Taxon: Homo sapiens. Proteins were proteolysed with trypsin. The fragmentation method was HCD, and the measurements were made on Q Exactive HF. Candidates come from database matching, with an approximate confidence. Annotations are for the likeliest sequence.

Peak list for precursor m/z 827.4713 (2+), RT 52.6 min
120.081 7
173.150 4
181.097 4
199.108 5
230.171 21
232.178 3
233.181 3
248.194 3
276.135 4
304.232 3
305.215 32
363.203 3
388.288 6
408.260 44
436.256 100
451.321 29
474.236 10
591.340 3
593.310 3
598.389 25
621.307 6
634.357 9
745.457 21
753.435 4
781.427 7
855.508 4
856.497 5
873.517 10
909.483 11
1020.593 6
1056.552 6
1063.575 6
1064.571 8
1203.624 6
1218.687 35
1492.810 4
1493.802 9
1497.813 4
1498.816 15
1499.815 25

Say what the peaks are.
y1 451.321
y2 598.389
y3 745.457
y4 873.517
y5 1020.593
y7 1218.687
b1 436.256
b3 634.357
b4 781.427
b5 909.483
b6 1056.552
b7 1203.624
y4-H2O 855.508
y4-NH3 856.497
a1 408.260
a4 753.435
internal-PT-H2O 181.097
internal-PT 199.108
internal-FQ 276.135
internal-PTFQ 474.236
internal-PTFQF 621.307
imm F 120.081
cleaved tag 305.215

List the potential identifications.
- [TMTpro]-MPTFQFFK[TMTpro] (almost certain, 99%)

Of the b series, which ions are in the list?
b1, b3, b4, b5, b6 and b7.

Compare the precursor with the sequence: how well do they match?
By calculation the m/z is 827.4696, which means an error of +2.1 ppm.